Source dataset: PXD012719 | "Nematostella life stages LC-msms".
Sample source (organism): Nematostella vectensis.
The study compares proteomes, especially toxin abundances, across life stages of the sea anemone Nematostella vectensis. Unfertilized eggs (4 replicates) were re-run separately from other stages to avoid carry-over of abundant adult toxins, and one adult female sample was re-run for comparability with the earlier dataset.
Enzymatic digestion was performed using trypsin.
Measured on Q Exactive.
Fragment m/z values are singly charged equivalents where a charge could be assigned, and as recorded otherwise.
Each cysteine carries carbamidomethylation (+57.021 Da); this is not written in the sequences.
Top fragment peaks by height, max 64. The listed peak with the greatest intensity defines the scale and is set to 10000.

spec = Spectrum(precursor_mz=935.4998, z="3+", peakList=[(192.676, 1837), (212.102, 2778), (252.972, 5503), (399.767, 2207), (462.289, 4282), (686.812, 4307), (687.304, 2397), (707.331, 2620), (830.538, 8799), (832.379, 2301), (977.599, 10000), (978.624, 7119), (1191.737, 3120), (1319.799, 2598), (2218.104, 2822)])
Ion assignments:
ion	m/z
y4	462.289
y8	830.538
y9 +F	977.599
y11 +TL	1191.737
y12 +Q	1319.799
b13 2+	686.812
Suggested sequence: LKGDQGQEDAMQAIQTLFGVVLTITK [possible]
Measured neutral mass: 2803.478 Da